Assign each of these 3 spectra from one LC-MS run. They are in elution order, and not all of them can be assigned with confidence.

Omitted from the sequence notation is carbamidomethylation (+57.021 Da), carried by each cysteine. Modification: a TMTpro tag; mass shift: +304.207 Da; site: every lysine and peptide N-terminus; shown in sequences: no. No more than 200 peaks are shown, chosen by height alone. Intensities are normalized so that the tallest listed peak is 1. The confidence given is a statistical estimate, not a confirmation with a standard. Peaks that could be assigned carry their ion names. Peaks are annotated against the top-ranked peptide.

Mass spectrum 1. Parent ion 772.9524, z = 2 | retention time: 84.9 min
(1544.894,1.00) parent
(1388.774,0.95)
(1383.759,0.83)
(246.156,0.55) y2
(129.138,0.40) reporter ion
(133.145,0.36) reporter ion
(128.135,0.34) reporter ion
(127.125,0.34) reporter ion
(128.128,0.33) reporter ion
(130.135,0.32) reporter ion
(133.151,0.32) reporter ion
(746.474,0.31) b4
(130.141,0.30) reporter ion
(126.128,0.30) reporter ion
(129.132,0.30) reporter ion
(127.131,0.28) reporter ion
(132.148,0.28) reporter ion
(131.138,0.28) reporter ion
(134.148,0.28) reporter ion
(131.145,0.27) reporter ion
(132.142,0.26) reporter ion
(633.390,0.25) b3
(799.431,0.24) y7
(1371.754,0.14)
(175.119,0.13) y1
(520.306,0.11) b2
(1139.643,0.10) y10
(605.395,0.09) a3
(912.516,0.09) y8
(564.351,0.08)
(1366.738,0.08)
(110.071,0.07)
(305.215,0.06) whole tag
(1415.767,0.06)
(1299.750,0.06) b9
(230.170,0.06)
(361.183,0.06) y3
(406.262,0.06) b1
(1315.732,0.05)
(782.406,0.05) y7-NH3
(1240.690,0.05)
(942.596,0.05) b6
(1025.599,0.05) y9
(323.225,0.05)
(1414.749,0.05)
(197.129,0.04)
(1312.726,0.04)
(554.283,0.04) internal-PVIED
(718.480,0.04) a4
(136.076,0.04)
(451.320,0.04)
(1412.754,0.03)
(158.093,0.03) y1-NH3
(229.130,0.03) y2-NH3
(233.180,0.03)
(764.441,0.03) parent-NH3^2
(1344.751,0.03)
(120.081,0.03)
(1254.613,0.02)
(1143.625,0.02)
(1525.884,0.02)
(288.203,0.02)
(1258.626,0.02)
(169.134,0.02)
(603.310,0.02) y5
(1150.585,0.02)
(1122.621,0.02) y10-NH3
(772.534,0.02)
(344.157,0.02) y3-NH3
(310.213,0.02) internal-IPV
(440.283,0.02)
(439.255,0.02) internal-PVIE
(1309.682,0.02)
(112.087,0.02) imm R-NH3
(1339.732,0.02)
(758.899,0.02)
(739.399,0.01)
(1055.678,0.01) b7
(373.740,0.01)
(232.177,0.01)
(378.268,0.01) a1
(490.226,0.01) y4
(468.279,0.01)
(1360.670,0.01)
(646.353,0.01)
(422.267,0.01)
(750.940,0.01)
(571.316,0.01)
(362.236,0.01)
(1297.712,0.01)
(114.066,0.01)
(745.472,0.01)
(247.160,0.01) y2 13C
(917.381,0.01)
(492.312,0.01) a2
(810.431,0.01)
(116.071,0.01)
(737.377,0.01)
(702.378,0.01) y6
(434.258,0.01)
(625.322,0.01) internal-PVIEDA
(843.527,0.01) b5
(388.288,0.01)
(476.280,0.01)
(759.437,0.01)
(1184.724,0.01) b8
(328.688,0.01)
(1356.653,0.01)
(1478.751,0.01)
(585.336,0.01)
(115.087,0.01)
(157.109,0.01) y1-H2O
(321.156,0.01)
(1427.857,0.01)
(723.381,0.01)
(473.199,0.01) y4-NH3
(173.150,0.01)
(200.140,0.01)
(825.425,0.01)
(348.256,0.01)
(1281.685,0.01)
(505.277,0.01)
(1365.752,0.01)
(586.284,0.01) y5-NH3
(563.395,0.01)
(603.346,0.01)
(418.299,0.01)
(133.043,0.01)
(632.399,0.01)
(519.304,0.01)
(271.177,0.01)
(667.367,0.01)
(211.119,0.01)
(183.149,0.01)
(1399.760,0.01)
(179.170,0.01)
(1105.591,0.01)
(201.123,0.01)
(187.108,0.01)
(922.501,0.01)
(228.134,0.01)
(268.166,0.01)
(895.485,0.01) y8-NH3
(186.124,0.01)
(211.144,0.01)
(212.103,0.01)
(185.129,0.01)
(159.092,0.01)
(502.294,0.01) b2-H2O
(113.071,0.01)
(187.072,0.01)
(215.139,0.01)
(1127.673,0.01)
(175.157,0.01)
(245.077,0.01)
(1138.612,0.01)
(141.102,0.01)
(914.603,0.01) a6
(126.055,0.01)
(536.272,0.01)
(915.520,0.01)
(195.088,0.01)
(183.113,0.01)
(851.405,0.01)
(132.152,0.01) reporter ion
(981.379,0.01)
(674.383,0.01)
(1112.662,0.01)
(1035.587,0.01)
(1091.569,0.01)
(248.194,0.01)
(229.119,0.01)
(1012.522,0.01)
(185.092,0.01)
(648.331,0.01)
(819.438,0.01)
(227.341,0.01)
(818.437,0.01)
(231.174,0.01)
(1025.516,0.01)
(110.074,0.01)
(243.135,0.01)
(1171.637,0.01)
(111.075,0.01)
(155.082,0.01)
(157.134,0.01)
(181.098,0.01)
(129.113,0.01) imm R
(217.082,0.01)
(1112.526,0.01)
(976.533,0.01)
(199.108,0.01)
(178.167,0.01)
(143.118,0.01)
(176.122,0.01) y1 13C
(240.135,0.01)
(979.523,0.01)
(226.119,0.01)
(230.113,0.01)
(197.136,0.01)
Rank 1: TNIIPVIEDAR
Confidence in the match: toss-up
Could also be: TNIIPVLEDAR, toss-up
Observed mass: 1543.890 Da

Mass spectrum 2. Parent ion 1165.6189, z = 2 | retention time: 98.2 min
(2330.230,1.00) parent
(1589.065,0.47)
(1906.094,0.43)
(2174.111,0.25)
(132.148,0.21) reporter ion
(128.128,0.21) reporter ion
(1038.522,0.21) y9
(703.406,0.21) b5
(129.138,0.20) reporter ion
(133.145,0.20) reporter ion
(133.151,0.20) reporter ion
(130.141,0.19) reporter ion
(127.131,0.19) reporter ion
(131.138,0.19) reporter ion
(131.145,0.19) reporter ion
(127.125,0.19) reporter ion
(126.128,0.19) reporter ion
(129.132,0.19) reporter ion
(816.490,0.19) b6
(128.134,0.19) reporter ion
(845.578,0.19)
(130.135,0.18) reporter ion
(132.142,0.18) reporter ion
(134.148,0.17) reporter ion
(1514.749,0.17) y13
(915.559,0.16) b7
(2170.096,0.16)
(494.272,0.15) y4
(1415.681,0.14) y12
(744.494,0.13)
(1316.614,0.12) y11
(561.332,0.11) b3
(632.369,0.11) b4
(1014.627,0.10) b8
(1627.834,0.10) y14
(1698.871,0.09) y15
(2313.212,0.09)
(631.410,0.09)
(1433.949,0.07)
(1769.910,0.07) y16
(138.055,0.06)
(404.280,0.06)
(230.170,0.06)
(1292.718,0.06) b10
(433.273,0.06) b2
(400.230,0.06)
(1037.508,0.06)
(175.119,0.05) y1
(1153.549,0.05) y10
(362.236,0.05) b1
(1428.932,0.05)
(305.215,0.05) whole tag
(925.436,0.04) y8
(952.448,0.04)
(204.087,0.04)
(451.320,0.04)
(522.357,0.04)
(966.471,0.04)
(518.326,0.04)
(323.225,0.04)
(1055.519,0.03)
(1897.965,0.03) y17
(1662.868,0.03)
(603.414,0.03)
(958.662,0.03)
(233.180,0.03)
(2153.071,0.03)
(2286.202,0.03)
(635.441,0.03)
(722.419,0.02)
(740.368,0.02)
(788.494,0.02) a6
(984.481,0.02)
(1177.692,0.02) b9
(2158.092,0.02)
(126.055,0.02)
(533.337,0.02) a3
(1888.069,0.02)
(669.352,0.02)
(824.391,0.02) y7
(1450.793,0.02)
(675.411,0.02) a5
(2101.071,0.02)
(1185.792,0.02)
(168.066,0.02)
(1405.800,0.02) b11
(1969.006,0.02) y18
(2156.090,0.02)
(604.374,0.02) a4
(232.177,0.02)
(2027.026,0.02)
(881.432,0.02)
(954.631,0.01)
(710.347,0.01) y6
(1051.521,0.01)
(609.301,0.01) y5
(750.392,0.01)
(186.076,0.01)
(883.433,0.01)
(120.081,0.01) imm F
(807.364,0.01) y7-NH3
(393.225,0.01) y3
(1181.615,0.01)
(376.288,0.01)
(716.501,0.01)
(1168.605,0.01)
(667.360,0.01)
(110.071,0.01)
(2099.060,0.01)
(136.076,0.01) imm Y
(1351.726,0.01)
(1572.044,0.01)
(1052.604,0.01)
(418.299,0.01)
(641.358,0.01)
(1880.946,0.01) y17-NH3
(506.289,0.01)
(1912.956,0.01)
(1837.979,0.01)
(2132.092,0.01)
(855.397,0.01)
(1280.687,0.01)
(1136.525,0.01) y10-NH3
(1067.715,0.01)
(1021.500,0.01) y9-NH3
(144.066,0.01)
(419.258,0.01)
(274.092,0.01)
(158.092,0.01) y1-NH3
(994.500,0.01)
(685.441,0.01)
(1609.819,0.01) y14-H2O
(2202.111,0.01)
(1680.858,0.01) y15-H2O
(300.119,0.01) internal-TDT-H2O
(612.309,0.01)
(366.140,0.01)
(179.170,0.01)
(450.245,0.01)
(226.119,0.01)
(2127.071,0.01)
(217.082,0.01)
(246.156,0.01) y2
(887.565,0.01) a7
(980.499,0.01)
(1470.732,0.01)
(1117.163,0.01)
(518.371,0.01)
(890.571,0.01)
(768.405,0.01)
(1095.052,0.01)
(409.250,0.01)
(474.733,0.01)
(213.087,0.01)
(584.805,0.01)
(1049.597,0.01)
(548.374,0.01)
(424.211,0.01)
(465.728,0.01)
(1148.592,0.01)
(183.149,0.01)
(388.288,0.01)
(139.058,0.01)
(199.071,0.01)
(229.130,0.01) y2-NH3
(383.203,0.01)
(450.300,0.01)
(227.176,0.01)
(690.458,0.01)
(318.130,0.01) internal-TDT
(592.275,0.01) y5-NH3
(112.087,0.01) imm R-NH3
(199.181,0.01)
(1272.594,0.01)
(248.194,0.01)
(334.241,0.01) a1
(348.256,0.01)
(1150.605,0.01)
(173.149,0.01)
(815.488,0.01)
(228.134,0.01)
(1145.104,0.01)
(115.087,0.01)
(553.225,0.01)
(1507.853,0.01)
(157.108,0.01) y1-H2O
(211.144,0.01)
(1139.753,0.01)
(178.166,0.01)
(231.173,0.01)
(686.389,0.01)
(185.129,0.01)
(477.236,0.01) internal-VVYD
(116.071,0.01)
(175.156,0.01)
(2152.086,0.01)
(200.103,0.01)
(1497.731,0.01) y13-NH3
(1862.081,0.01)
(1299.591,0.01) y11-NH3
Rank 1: GAQAAIVVYDITNTDTFAR
Confidence in the match: near certain
Chemical formula: C97[13C]7H165N25[15N]2O33
Observed mass: 2329.223 Da
Order taken from the database: none

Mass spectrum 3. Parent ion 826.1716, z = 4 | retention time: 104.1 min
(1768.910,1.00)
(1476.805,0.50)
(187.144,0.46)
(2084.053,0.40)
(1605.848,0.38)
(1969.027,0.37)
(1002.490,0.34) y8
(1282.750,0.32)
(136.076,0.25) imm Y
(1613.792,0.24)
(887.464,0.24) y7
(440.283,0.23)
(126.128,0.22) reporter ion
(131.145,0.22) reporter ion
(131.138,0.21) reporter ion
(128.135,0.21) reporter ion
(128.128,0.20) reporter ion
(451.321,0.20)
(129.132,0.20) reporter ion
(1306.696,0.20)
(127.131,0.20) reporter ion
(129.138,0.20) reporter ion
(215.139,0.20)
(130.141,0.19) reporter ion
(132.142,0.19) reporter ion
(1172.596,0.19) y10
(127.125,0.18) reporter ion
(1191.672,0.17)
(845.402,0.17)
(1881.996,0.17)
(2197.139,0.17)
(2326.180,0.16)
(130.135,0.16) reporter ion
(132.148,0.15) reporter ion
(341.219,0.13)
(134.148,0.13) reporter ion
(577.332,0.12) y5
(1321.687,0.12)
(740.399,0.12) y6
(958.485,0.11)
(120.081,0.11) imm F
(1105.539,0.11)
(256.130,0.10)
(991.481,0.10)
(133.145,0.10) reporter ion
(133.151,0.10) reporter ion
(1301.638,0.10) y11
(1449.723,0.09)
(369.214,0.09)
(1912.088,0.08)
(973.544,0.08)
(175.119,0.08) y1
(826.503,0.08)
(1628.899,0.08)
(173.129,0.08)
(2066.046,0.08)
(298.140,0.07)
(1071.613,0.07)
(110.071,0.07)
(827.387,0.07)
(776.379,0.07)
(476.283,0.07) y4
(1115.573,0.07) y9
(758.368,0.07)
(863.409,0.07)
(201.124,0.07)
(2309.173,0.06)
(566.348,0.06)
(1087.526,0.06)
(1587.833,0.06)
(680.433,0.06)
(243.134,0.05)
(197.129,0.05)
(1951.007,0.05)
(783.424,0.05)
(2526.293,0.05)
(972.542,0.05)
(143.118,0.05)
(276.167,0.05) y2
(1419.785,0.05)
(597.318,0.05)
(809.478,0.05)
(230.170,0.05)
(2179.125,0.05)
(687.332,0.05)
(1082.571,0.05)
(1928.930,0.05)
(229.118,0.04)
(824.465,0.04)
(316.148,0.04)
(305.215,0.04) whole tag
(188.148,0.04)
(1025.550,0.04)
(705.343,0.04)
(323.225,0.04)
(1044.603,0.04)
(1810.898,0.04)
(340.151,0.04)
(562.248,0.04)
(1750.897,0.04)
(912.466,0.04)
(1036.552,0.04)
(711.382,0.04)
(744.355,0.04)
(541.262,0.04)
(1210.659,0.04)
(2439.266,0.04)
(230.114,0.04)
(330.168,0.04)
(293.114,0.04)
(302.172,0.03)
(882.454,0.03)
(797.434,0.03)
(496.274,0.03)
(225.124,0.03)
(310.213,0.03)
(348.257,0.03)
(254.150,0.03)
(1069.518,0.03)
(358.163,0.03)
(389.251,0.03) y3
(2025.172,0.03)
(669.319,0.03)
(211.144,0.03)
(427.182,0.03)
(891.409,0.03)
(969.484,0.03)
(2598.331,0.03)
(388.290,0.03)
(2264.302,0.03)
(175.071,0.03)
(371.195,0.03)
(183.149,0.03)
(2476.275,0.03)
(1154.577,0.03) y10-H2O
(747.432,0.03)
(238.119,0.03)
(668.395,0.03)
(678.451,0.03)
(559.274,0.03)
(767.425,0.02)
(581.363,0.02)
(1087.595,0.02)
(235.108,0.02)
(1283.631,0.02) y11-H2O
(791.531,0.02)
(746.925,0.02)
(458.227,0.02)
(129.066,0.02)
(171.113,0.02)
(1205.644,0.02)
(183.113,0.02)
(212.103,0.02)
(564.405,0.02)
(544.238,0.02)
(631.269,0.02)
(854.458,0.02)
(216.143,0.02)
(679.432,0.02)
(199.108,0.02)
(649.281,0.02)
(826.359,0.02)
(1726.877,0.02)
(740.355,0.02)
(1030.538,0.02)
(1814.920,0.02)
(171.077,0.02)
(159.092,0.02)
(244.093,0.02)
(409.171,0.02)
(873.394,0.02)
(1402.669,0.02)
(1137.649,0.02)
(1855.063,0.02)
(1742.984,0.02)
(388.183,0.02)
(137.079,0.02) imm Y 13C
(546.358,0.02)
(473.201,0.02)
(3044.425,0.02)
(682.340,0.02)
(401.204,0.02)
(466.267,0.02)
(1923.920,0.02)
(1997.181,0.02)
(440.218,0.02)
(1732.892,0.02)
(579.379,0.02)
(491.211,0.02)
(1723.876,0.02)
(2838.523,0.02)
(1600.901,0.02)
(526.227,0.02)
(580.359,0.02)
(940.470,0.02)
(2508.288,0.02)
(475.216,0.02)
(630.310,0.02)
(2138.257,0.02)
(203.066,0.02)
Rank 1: TLSSSTQASIEIDSLYEGIDFYTSITR
Confidence in the match: very likely
Chemical formula: C139[13C]7H230N32[15N]2O52
Observed mass: 3300.657 Da
Order taken from the database: T1-Y16

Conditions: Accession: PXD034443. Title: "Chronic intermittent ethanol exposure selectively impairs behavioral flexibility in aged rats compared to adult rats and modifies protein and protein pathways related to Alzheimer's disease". The specimen is from Rattus norvegicus. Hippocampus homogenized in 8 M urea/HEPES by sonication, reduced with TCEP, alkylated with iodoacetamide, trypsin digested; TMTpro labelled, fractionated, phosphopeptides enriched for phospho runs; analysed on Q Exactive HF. Experimental condition: material: hippocampus; time: young adult (8 weeks old at start); tmt mix: ethanol gavage and water gavage rats; fraction: 2. Digested with trypsin. Mass spectrometer: Q Exactive HF.